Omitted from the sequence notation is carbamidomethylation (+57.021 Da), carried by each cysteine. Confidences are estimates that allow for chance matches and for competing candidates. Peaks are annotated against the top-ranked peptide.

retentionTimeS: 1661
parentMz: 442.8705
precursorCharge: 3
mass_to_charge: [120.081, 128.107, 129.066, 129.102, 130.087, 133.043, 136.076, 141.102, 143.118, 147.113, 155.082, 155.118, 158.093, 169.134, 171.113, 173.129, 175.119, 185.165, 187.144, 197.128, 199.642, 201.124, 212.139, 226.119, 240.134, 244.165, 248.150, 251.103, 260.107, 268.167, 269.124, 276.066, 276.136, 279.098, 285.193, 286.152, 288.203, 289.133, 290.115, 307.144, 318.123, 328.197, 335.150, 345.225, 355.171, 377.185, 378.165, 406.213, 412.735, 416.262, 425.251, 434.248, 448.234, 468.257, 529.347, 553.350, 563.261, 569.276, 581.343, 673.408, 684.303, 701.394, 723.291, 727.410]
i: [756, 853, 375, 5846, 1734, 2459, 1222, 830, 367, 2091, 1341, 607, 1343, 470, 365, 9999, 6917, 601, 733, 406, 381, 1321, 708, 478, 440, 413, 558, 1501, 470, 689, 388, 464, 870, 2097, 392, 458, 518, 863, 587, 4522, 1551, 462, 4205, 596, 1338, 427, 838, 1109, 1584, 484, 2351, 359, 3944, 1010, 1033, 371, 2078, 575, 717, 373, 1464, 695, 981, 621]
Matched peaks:
175.119,y1 +R
335.150,y2 +C
448.234,y3 +I
563.261,y4 +D
723.291,y5 +C
276.136,b2 +M[Oxidation]K
377.185,b3 +T
158.093,y1-NH3
318.123,y2-NH3
212.139,b2-CH4SO
133.043,Imm-C(cam)
Possible peptides:
- M[Oxidation]KTLNCDICR (confidence 0.98)
Modifications: oxidation on M1; Chemical formula: C51H91N17O18S3; Monoisotopic mass: 1325.5890 Da; Precursor mass error: +0.5 ppm; Explained intensity: 29%; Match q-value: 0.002; Source protein: Uncharacterized protein (TDE_1483, Q73MM5); Protein's organism: Treponema denticola; Order not shown by the fragments: M1-K2, L4-N5

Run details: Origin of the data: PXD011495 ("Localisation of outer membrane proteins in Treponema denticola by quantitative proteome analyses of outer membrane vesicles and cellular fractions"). Taxonomy: Treponema denticola ATCC 35405. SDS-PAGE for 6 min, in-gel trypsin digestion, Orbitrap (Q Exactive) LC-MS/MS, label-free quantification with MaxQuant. Sample conditions: strain: ATCC 35405. Protease for the digest: trypsin. Recorded with HCD fragmentation (instrument: Q Exactive).